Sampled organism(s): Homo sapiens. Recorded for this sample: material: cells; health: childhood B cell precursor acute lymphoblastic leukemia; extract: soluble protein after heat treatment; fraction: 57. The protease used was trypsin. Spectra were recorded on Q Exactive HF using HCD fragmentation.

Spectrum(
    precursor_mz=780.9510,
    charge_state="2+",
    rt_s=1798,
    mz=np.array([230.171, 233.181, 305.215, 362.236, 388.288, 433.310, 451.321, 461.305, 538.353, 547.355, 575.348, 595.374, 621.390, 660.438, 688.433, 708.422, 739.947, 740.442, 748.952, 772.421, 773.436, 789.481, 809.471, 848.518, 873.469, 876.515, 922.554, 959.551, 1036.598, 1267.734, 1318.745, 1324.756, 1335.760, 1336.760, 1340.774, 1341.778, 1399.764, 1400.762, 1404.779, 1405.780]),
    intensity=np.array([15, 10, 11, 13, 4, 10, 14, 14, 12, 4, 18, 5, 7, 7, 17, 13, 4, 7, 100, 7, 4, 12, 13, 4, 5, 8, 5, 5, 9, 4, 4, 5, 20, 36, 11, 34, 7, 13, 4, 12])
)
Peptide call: [TMTpro]-GVNLTSM[Oxidation]SK[TMTpro] (near certain)
Modified residues: a TMTpro tag on the N-terminus, oxidation on M7 and a TMTpro tag on K9; Molecular formula: C54[13C]14H119N13[15N]4O21S; Backbone bonds with an ion: 8 of 8; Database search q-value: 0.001; Protein's organism: Homo sapiens; Neutral mass: 1559.887 Da; Order not fixed by the main ion series: none
Annotated peaks: 305.215: tag ion, 362.236: b1, 433.310: a2, 451.321: y1, 461.305: b2, 538.353: y2, 547.355: a3, 575.348: b3, 621.390: y3-CH4SO, 660.438: a4, 688.433: b4, 708.422: y4-CH4SO, 748.952: parent-CH4SO 2+, 772.421: y4, 789.481: b5, 809.471: y5-CH4SO, 848.518: a6, 873.469: y5, 876.515: b6, 922.554: y6-CH4SO, 959.551: b7-CH4SO, 1036.598: y7-CH4SO